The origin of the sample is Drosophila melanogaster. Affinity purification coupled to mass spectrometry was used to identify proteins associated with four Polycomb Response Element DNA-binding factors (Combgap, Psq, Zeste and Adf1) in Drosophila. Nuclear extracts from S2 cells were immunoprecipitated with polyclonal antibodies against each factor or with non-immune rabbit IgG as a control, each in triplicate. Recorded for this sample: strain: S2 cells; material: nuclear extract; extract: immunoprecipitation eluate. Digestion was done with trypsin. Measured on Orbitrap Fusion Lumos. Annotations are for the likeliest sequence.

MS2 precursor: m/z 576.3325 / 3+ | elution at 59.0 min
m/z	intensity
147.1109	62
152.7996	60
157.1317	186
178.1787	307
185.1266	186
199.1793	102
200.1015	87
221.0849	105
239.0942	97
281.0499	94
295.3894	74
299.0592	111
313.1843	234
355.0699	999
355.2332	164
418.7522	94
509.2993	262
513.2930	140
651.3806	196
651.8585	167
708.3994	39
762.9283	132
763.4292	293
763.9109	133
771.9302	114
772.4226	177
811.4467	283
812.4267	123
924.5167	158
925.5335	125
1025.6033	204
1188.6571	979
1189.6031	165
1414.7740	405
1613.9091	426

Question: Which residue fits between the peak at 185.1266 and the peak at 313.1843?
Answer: The two peaks differ by 128.0577; this matches glutamine (Q), residue mass 128.0586.

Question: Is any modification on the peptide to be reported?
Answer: No modification to report.

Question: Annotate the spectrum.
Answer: 1188.6571 y11, 1613.9091 y15, 1414.7740 y13, 763.4292 y14-NH3²⁺, 811.4467 y8, 313.1843 b3, 157.1317 a2, 185.1266 b2, 355.2332 int. QLL, 924.5167 y9, 513.2930 y10²⁺, 762.9283 y14-H2O²⁺, 771.9302 y14²⁺, 200.1015 int. AQ, 147.1109 y1

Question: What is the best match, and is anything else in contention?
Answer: {"IAQLLYTIGHATNALK": "very strong, 99%"}

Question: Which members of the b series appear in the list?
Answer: b2 and b3.